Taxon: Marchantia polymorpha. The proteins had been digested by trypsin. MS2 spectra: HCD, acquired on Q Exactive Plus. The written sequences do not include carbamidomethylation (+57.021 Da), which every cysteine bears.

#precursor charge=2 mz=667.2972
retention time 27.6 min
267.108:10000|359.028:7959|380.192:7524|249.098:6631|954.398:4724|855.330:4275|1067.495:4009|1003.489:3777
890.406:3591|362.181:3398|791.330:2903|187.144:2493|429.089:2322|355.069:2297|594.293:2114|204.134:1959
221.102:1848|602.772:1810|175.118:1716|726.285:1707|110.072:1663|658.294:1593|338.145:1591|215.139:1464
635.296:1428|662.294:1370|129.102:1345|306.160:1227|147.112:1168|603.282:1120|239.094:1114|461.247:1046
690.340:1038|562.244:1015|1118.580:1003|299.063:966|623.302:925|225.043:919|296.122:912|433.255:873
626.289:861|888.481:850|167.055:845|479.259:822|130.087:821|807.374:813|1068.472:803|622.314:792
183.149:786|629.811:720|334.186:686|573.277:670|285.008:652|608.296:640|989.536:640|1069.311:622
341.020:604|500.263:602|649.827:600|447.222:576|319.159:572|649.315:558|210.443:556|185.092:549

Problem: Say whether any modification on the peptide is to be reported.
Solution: Yes - oxidation on M8.

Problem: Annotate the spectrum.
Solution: y1+ = 175.12; y2+ = 306.16; y6+ = 726.29; y7+ = 855.33; y8+ = 954.40; y10++ = 602.77; b2+ = 267.11; b3+ = 380.19; b4+ = 479.26; b5+ = 608.30; y6-CH4SO+ = 662.29; y7-CH4SO+ = 791.33; y8-CH4SO+ = 890.41; y9-CH4SO+ = 1003.49; b2-H2O+ = 249.10; b3-H2O+ = 362.18; b4-H2O+ = 461.25; parent-CH4SO++ = 635.30; parent-H2O++ = 658.29; H immonium = 110.07

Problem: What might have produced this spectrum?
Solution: EHLVESGM[Oxidation]EMR (95%); alternatively EHLVESGMEM[Oxidation]R (5%)
The fragments leave the site open.

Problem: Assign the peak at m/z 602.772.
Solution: m/z 602.772 is due to y10++, that is, the last 10 residues (HLVESGMEMR), charge 2+.